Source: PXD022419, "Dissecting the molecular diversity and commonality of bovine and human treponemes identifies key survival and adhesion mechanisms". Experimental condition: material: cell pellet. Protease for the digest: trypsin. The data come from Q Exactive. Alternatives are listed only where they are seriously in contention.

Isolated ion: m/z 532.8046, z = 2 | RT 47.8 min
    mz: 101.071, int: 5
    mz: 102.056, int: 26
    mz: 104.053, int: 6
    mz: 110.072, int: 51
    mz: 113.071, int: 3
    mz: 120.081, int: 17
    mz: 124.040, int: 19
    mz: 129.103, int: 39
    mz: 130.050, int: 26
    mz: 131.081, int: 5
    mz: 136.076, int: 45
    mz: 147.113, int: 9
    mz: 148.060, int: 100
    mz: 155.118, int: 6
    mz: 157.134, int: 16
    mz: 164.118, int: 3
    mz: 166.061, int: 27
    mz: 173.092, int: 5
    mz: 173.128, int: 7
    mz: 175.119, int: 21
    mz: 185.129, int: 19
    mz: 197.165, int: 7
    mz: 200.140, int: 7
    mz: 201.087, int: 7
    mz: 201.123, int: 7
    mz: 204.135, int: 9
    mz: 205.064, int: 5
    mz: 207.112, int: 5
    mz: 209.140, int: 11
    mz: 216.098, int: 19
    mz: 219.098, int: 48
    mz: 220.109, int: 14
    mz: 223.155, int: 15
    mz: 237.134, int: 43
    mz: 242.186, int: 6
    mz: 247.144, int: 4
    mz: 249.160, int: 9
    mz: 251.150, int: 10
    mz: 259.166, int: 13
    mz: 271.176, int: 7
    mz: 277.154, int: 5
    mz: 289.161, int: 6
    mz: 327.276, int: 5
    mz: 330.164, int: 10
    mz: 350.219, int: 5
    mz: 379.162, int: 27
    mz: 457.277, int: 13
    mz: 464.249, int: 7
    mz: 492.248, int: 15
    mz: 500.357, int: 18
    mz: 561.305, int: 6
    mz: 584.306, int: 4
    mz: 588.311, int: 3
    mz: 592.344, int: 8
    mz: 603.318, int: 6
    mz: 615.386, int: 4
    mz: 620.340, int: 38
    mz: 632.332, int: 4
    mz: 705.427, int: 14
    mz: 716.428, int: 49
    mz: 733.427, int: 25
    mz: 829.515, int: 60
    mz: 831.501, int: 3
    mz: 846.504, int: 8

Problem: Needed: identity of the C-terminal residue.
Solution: Glutamate [E].

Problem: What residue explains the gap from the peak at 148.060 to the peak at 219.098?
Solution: Observed difference: 71.038. Matching residue: alanine (A). Residue mass: 71.037.

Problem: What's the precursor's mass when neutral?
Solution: 1063.595 Da, obtained as 2 × (m/z − 1.00728).

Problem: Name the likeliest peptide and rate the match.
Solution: KLSQYILAE
Probability: 0.99

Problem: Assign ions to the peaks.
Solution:
148.060: y1
219.098: y2
242.186: b2
457.277: b4
620.340: b5
733.427: b6
846.504: b7
130.050: y1-H2O
201.087: y2-H2O
603.318: b5-NH3
592.344: a5
705.427: a6
379.162: int SQY
492.248: int LSQY
101.071: Q immonium
102.056: E immonium
136.076: Y immonium
Probable co-eluting peptide: VHITDLVLR, 2+, precursor 533.33. Ions: y1 175.119, b2 237.134, b3 350.219, y4 500.357, y5 615.386, y6 716.428, y7 829.515